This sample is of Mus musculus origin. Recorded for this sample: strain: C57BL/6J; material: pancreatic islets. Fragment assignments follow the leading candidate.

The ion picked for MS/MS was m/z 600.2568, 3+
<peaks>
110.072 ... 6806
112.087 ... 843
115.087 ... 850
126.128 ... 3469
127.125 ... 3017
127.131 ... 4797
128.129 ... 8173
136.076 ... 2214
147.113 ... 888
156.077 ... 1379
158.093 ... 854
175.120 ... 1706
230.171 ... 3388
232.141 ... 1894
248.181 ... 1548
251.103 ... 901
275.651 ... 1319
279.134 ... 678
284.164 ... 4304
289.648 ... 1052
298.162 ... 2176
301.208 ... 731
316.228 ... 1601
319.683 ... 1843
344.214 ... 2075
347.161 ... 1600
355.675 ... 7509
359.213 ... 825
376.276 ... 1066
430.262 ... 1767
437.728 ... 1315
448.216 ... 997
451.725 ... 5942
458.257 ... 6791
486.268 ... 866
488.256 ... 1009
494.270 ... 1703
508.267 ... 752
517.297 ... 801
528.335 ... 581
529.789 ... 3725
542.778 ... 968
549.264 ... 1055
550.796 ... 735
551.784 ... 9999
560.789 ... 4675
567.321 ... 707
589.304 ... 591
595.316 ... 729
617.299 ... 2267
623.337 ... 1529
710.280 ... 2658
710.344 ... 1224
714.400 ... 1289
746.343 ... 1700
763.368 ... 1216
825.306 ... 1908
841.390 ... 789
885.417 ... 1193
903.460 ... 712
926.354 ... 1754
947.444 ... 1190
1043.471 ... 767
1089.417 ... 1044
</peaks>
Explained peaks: none
Putative IDs: not identified
Measured neutral mass: 1797.749 Da